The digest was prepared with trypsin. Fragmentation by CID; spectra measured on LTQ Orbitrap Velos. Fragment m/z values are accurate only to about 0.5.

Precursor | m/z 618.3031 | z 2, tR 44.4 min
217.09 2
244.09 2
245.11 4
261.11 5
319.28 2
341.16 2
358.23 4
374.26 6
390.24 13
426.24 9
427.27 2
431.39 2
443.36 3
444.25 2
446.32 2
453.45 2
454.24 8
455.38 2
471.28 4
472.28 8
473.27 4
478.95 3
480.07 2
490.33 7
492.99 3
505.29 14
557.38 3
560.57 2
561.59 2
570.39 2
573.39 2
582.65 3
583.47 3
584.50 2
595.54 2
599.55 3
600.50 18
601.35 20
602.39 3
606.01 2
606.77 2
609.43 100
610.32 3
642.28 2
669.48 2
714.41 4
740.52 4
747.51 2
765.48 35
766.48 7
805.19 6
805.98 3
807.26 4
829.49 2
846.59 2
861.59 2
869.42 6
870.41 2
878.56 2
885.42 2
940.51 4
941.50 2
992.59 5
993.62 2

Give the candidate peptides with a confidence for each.
1. QDGGIFLDASGR [0.99]

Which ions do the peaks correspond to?
319.28,y3
390.24,y4
505.29,y5
765.48,y7
992.59,y10
358.23,b4
471.28,b5
341.16,b4-NH3
454.24,b5-NH3
714.41,b7-NH3
443.36,a5
600.50,y6-H2O or b6-H2O
601.35,b6-NH3 or y6-NH3
609.43,precursor-H2O^2
455.38,b5-NH3 iso1
766.48,y7 iso1
993.62,y10 iso1

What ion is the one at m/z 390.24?
For m/z 390.24, the assignment is y4: the last 4 residues (ASGR), charge 1+.

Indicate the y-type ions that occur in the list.
y3, y4, y5, y7 and y10.

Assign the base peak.
It is precursor-H2O^2 at m/z 609.43: the whole peptide after loss of water.